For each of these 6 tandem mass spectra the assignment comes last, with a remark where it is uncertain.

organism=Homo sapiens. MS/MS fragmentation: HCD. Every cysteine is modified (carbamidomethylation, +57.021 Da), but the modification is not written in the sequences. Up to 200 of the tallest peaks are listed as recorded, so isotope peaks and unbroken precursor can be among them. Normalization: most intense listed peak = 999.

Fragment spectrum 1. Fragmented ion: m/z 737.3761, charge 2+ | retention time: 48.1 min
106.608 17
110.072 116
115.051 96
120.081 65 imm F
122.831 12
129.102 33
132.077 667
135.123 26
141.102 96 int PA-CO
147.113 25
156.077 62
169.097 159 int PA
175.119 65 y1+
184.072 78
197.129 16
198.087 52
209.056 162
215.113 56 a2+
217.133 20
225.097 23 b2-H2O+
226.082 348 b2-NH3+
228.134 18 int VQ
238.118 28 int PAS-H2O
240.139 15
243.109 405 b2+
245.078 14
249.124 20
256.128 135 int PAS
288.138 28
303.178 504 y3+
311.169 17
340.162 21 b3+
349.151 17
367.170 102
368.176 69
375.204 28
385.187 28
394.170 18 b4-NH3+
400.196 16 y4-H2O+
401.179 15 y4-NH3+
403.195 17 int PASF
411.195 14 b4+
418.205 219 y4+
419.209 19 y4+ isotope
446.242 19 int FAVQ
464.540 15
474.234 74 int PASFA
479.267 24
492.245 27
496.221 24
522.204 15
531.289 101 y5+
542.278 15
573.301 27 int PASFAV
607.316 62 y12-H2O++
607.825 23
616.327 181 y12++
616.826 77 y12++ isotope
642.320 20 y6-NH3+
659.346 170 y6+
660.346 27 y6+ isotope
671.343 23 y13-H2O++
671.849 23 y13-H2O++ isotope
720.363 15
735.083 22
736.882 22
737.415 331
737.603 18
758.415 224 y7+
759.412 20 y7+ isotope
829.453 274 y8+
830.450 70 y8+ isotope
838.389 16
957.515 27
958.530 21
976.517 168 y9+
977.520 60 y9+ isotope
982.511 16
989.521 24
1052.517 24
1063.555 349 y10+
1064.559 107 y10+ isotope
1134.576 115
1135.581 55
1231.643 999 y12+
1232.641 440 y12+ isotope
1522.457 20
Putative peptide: NQPASFAVQLN(+0.98)GAR (confident, 99%)
Molecular formula: C63H100N20O21
Share of listed intensity explained: 69%
Bond coverage: 11 of 13
Protein: Filamin-C (FLNC, Q14315)
Order not fixed by the main ion series: N1-Q2, G12-A13

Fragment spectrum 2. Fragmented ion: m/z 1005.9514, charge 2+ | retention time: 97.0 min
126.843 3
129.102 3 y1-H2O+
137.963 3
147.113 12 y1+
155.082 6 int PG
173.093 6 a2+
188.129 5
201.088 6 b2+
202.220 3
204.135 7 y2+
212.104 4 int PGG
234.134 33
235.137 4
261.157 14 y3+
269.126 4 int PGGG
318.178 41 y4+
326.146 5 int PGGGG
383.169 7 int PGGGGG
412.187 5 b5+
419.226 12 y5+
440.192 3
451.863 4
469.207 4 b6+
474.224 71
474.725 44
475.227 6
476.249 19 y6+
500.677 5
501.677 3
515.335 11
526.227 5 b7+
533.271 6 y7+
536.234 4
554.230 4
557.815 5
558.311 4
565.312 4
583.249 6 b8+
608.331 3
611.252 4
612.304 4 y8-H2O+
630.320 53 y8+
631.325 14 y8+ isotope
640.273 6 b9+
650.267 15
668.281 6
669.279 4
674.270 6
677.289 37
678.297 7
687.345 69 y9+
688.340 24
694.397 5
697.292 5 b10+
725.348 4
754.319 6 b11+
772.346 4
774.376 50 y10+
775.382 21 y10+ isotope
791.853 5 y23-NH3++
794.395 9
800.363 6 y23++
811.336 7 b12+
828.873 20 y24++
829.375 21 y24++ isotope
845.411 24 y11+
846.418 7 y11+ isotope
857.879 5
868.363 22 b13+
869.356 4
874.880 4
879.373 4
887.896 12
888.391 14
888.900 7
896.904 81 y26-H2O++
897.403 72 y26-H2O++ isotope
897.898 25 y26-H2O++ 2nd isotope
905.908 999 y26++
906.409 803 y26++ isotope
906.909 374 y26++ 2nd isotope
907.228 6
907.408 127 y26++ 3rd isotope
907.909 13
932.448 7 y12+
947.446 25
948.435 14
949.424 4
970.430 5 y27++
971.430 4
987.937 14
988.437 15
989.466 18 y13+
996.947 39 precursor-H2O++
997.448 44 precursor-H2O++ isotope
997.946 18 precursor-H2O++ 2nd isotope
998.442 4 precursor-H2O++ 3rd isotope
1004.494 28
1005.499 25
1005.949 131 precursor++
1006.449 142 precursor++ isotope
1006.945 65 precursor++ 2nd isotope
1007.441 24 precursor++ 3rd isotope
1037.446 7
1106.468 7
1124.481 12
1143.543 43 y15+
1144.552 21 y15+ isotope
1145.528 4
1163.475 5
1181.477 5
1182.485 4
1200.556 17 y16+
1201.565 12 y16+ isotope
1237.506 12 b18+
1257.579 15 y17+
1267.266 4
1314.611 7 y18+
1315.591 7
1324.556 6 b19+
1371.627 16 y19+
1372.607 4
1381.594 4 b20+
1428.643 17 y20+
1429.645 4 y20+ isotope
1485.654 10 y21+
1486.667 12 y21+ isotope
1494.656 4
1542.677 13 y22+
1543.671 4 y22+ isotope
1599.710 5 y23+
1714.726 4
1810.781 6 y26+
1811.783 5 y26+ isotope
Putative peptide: AEPGGGGGGGGGGPGGSASGPGGTGGGK (confident, 99%)
Molecular formula: C78H123N29O34
Share of listed intensity explained: 86%
Bond coverage: 25 of 27
Protein: Glycogen synthase kinase-3 alpha (GSK3A, P49840)
Order not fixed by the main ion series: P3-G4, P14-G15

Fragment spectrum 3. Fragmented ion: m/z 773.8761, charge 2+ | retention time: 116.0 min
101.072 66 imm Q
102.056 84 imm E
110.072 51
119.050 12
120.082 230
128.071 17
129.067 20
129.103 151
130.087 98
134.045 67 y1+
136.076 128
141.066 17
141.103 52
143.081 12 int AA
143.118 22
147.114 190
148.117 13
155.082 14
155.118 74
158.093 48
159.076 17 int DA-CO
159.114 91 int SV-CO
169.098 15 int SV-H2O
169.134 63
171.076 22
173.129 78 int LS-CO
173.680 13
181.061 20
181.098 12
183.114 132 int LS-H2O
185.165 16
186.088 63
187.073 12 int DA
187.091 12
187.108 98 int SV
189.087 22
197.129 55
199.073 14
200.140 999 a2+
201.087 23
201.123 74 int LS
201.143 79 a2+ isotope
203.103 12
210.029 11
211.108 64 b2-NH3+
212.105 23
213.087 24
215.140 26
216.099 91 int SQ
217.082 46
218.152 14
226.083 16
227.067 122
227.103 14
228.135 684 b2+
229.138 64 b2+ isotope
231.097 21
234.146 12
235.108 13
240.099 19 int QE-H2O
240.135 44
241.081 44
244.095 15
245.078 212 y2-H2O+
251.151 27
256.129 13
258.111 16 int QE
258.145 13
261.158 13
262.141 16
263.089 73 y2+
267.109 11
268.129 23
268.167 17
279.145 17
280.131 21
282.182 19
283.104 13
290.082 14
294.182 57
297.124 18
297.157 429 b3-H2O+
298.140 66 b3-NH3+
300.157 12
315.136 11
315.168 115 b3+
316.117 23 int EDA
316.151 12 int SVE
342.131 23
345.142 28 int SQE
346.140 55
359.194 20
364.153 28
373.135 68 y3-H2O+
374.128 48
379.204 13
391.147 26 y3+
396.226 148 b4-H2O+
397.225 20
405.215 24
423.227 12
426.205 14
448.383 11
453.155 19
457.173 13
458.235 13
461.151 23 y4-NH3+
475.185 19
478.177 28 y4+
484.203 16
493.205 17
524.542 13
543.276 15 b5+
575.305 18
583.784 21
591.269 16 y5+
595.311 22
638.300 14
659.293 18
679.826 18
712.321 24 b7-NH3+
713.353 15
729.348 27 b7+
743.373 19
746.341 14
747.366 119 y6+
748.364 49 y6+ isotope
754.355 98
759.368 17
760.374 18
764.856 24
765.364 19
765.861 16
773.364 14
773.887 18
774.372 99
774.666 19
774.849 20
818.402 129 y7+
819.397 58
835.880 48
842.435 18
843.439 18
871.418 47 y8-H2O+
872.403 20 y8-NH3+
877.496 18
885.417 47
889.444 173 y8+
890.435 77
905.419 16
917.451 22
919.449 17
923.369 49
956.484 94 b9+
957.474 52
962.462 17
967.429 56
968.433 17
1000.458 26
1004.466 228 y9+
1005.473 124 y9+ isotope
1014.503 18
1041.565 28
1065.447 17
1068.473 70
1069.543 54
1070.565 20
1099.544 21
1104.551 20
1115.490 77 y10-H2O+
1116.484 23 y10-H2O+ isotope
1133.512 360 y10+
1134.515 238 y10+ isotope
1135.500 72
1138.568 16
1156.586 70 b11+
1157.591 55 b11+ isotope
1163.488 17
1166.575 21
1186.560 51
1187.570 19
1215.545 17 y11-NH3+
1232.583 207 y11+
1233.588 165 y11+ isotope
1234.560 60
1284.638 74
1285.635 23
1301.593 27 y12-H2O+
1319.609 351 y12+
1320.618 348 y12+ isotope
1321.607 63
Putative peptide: NLSVEDAARLSQED (confident, 99%)
Molecular formula: C62H103N19O27
Share of listed intensity explained: 62%
Bond coverage: 12 of 13
Protein: Catalase (CAT, P04040)
Order not fixed by the main ion series: N1-L2

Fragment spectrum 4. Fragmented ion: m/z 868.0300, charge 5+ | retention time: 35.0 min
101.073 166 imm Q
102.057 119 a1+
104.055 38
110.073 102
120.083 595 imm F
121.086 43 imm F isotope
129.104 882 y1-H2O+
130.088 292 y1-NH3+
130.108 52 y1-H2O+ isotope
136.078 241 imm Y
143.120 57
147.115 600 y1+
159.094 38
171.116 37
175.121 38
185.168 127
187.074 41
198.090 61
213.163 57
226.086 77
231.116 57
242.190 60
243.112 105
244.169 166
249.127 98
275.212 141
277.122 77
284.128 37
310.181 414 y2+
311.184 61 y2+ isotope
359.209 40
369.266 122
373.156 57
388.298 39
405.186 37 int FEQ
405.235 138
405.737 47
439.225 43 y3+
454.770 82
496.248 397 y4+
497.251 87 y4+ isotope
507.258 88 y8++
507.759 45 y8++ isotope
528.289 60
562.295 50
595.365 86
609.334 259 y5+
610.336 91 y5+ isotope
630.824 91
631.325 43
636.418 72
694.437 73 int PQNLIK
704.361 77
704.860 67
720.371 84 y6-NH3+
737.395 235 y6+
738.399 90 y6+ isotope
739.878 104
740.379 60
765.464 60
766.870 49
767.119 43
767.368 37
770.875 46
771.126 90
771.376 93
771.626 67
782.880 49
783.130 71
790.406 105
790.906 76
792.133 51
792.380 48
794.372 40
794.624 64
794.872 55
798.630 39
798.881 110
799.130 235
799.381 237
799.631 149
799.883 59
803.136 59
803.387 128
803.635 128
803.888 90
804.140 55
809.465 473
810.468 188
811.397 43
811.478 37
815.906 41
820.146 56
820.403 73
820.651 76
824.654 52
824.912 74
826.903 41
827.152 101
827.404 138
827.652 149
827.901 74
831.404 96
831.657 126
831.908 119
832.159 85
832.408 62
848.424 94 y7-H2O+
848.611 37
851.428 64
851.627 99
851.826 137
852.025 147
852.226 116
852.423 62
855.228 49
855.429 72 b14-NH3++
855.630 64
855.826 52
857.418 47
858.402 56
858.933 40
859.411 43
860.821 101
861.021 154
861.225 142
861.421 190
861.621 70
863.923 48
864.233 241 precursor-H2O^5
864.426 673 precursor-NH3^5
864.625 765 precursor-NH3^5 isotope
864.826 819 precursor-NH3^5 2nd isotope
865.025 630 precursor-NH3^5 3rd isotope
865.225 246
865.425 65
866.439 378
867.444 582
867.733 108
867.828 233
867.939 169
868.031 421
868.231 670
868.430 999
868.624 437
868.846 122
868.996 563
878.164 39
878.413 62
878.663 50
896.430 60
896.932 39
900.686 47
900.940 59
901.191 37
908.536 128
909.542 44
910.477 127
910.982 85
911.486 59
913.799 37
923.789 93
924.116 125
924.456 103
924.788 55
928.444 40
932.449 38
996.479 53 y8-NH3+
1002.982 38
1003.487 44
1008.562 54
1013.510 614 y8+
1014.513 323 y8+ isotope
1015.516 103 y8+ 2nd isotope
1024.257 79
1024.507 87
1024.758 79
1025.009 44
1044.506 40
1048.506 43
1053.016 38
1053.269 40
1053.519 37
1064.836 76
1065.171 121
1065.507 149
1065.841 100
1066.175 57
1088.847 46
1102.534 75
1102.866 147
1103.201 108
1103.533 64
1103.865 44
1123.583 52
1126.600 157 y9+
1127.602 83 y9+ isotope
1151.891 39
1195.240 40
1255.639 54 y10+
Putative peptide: ECYAKVFDEFKPLVEEPQNLIKQNCELFEQLGEYK picked at isotope +1 (unlikely, 30%); or ECYAKVFDEFKPLVEEPQN(+0.98)LIKQNCELFEQLGEYK (unlikely, 10%); or ECYAKVFDEFKPLVEEPQNLIKQN(+0.98)CELFEQLGEYK (unlikely, 10%); or ECYAKVFDEFKPLVEEPQNLIKQ(+0.98)NCELFEQLGEYK (unlikely, 5%)

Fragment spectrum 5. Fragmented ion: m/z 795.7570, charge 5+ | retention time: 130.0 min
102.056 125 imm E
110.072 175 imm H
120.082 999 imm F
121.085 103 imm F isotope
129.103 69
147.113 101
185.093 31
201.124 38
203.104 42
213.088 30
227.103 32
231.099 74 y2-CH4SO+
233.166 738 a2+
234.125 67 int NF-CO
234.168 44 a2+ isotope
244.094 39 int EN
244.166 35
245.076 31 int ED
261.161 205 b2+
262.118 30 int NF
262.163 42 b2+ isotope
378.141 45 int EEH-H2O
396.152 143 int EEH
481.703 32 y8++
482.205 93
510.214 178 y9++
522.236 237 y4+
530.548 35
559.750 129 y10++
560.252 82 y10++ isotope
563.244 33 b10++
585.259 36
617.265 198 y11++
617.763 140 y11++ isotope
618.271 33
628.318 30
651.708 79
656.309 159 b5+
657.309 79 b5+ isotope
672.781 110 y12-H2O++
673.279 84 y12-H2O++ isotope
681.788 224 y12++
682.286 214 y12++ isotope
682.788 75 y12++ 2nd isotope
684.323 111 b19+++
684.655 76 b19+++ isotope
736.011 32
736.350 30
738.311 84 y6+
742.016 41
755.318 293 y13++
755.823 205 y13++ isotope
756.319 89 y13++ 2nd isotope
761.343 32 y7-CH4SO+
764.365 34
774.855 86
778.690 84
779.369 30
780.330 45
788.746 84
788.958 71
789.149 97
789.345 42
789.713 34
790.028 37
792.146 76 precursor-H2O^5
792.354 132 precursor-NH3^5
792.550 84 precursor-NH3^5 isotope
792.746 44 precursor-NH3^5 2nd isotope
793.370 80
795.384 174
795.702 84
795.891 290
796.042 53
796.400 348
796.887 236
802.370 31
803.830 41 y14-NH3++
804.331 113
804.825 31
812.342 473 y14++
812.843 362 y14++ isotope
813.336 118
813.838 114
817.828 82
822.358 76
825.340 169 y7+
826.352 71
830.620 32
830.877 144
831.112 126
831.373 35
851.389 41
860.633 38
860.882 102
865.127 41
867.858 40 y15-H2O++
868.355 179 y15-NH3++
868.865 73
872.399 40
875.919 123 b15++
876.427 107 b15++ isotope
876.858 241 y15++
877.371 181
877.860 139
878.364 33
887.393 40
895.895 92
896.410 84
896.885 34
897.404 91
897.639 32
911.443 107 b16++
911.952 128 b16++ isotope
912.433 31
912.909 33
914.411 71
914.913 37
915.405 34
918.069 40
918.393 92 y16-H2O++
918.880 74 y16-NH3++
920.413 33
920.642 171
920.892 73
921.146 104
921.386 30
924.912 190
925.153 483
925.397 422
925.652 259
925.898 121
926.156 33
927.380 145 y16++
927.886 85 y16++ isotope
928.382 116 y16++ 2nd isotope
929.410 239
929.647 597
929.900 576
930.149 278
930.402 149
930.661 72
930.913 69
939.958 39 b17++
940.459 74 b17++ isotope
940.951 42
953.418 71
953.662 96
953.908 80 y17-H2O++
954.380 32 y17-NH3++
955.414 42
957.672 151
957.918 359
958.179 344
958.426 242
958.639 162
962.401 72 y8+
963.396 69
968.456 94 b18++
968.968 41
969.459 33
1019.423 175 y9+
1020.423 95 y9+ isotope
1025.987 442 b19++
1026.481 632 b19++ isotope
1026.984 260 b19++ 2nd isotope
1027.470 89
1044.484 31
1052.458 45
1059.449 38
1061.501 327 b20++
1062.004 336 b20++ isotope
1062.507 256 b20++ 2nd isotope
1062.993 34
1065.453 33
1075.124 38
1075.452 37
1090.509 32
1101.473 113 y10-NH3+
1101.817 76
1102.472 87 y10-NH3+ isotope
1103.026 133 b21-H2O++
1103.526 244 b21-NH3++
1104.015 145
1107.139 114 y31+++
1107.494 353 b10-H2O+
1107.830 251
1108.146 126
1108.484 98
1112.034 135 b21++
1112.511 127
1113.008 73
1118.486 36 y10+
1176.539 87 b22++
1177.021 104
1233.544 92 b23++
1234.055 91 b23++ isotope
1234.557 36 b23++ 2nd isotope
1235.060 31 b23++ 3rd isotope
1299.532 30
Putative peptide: FLEEHPGGEEVLREQAGGDATENFEDVGHSTDAREM(+15.99) (confident, 99%)
Molecular formula: C165H248N48O65S
Share of listed intensity explained: 52%
Bond coverage: 20 of 35
Protein: Cytochrome b5 (CYB5A, P00167)
Order not fixed by the main ion series: F1-L2, E3-H5, P6-E10, V11-Q15, T31-D32, A33-M36

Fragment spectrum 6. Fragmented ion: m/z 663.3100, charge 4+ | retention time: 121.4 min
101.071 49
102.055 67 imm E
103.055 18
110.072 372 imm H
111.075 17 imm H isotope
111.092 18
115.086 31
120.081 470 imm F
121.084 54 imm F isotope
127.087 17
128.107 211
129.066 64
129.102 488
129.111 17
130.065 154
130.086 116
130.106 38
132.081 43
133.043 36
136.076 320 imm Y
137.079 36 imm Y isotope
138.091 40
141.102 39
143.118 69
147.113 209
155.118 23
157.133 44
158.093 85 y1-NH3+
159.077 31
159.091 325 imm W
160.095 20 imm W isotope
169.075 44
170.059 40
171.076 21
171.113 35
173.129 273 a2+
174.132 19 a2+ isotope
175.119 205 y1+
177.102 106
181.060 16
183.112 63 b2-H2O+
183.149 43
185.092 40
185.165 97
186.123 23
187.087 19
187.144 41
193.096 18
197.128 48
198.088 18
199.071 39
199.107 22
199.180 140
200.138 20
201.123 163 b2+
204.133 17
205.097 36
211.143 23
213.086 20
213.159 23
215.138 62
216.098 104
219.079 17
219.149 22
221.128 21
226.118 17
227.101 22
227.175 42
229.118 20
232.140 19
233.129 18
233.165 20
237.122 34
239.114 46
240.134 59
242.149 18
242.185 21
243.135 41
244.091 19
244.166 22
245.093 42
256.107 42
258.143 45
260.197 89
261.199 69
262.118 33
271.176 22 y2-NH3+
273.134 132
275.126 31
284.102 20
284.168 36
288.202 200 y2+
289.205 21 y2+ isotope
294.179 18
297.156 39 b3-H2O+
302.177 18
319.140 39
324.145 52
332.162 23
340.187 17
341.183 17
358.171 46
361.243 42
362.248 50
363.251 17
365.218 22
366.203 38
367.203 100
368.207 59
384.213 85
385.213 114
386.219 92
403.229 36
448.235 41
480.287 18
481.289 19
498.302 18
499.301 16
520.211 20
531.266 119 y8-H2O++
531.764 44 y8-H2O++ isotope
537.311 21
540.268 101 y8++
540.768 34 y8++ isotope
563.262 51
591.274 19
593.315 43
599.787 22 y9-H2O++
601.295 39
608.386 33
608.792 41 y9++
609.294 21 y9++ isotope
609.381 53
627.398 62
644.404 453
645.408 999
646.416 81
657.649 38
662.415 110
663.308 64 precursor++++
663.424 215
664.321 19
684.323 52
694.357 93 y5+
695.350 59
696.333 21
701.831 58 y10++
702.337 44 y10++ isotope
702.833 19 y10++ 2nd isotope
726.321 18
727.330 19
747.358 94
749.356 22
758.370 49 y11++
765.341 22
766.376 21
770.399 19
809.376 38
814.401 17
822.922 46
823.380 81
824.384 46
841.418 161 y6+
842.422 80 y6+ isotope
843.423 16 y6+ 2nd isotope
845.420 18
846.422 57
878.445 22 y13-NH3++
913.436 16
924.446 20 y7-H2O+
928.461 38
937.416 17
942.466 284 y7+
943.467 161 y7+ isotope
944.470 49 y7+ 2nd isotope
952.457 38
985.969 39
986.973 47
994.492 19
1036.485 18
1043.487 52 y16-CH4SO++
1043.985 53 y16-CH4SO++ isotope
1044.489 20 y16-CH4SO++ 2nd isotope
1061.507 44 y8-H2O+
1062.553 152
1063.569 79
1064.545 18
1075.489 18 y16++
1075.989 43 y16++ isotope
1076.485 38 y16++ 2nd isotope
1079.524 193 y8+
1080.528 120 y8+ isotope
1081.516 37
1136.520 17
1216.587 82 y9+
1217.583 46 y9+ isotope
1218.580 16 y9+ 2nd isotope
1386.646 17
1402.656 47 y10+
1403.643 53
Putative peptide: VTNWDDM(+15.99)EKIWHHTFYNELR (confident, 99%)
Molecular formula: C120H168N32O35S
Share of listed intensity explained: 38%
Bond coverage: 11 of 19
Order not fixed by the main ion series: V1-T2, N3-W4, D5-K9, Y16-E18